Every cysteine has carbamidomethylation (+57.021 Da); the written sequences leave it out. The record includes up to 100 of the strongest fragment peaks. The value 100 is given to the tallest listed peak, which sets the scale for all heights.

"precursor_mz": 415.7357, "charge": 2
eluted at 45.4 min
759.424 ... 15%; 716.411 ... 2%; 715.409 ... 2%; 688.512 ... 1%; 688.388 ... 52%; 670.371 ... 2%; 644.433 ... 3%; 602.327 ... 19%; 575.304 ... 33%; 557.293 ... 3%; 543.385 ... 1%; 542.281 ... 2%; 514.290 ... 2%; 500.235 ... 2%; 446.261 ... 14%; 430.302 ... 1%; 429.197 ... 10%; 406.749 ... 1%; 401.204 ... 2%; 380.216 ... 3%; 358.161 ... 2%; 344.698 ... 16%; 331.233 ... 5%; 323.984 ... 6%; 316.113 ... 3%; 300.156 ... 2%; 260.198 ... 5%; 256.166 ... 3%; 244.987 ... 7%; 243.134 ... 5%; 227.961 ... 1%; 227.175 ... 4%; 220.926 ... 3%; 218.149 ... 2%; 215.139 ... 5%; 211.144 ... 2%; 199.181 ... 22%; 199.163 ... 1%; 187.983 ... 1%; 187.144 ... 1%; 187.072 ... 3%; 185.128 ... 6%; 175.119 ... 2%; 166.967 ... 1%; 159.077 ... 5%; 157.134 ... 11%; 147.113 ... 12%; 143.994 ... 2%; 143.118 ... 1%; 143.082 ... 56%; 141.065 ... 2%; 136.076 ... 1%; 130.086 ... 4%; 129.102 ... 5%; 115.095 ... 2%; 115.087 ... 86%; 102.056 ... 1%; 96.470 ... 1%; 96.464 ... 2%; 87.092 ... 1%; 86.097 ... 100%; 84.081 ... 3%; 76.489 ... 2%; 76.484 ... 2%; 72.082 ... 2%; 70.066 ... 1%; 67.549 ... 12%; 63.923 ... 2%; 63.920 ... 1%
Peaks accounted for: y1 = 147.113, y2 = 260.198, y3 = 331.233, y4 = 446.261, y5 = 575.304, y6 = 688.388, y6++ = 344.698, y7 = 759.424, y7++ = 380.216, b2 = 143.082, b3 = 256.166, b5 = 500.235, y1-H2O = 129.102, y1-NH3 = 130.086, y5-H2O = 557.293, y6-H2O = 670.371, a2 = 115.087, int(AL-CO) = 157.134, int(DA-CO) = 159.077, int(AL) = 185.128, int(DA) = 187.072, int(LE-CO) = 215.139, int(LE) = 243.134, int(DAI) = 300.156, int(EDA) = 316.113, int(LED) = 358.161, int(ALED) = 429.197, immonium K-NH3 = 84.081, immonium L/I = 86.097, immonium E = 102.056
Best candidate: AALEDAIK - 99%
Modified residues: none
Intensity explained: 79%
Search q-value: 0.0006
From protein: T-complex protein 1 subunit gamma (WBGene00112162, A0A2A6B7H4)
Location: 146-153
Taxon: Pristionchus pacificus
Stretches of unproven order: none

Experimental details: The study covers Caenorhabditis briggsae and Pristionchus pacificus. Conditions of this sample: material: whole animals (gravid adults); genotype: wild type; treatment: IgG control (rabbit IgG); time: adult; extract: immunoprecipitation. The proteins were cleaved with trypsin. Instrument and fragmentation method: Q Exactive Plus, HCD.